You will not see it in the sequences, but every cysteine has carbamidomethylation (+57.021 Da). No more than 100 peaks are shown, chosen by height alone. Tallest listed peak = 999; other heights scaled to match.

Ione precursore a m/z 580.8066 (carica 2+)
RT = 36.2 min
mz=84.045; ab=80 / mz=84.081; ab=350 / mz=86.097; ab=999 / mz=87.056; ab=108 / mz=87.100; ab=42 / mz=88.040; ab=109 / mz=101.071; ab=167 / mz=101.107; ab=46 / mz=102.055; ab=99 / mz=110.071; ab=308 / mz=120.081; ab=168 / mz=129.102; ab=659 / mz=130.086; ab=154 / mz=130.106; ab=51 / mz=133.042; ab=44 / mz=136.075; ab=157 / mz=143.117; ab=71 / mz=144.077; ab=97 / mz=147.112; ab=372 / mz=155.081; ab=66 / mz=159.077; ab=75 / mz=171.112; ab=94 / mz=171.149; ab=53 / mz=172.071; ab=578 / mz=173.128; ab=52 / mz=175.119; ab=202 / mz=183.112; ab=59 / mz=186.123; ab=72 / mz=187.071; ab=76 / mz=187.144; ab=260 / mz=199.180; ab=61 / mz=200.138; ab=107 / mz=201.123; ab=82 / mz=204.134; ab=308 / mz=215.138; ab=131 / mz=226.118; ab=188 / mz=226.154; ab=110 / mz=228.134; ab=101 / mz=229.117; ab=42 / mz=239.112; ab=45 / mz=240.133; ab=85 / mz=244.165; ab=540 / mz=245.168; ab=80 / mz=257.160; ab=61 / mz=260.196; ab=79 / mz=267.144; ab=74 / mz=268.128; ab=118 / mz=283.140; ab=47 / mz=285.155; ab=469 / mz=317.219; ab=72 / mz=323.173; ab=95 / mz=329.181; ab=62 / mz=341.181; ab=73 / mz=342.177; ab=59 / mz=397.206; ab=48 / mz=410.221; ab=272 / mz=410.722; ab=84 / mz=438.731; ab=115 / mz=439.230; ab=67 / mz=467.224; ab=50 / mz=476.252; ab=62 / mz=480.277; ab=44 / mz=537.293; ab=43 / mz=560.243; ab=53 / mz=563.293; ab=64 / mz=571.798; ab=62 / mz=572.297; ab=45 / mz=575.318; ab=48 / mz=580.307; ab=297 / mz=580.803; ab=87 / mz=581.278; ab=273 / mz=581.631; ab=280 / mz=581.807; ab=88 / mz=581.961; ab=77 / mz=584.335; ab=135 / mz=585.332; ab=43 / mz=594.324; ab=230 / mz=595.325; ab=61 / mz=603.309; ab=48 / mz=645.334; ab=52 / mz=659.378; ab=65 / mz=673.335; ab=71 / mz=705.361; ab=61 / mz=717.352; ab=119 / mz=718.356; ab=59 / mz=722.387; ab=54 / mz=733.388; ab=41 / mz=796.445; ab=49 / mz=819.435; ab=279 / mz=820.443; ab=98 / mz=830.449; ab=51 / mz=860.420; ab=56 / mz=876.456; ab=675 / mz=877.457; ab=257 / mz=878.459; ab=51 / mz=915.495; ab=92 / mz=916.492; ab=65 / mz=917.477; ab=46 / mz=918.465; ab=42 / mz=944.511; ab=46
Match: NGLGPQGGYIGK
Match confidence: 0.99
Could also be: none found
Modifications: none; Formula: C51H81N15O16; Monoisotopic mass: 1159.5986 Da; Precursor mass error: +0.1 ppm; Matched intensity: 60%; Bond coverage: 9 of 11; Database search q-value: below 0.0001; Neutral mass: 1159.599 Da; Order taken from the database: N1-G2
Labelled peaks:
imm(Q-NH3)	84.045
imm(K-NH3)	84.081
imm(L/I)	86.097
a1	87.056
imm(L/I) isotope	87.100
imm(Q)	101.071
imm(K)	101.107
y1-H2O	129.102
y1-NH3	130.086
y1-H2O isotope	130.106
imm(Y)	136.075
int. GL-CO	143.117
a2	144.077
y1	147.112
int. GP	155.081
int. GL	171.112
b2	172.071
y2-H2O	186.123
y2	204.134
int. PQ	226.118
int. GLG	228.134
a3	257.160
b3-H2O	267.144
b3-NH3	268.128
int. GPQ	283.140
b3	285.155
y3	317.219
b4	342.177
y8^2	410.221
y8^2 isotope	410.722
y9^2	438.731
y9^2 isotope	439.230
y4	480.277
precursor-H2O^2	571.798
precursor-H2O^2 isotope	572.297
precursor^2	580.803
y6	594.324
y6 isotope	595.325
y7-NH3	705.361
y7	722.387
y8	819.435
y8 isotope	820.443
y9	876.456
y9 isotope	877.457
y9 2nd isotope	878.459
Probably mixed in: TLNFVPKDPK/2 at m/z 579.83, with b2 215.138, y2 244.165, b3 329.181, b4 476.252, b5 575.318, y5 584.335, b8 915.495

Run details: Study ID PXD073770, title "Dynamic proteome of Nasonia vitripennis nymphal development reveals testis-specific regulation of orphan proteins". Origin (species): Nasonia vitripennis. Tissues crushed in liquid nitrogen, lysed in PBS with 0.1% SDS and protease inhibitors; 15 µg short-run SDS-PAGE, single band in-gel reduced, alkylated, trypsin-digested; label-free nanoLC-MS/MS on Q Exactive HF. Enzymatic digestion was performed using trypsin. Instrument of acquisition: Q Exactive HF.